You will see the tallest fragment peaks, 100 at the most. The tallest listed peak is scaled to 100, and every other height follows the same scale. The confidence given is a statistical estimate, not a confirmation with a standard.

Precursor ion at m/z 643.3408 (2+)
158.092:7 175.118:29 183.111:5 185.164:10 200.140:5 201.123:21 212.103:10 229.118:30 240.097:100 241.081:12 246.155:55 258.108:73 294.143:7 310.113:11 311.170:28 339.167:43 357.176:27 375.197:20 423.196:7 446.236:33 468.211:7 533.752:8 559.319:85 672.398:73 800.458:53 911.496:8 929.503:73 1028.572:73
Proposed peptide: EQVEQIIAEAR, 0.99
Precursor mass error: -0.3 ppm | Observed mass: 1284.667 Da
Peak annotations:
240.10  b2-H2O
559.32  y5
258.11  b2
1028.57  y9
672.40  y6
929.50  y8
246.16  y2
800.46  y7
339.17  b3-H2O
446.24  y4
229.12  int VE
175.12  y1
357.18  b3
201.12  int VE-CO
375.20  y3
241.08  b2-NH3
158.09  y1-NH3
468.21  b4-H2O

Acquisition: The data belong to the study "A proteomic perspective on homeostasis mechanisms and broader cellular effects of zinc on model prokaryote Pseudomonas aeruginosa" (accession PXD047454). Source species: Pseudomonas aeruginosa PAO1. Sample conditions: material: cells; medium: M9 minimal medium; time: 16 h (mid-log phase). The digest was prepared with trypsin. Note that the instrument was Q Exactive.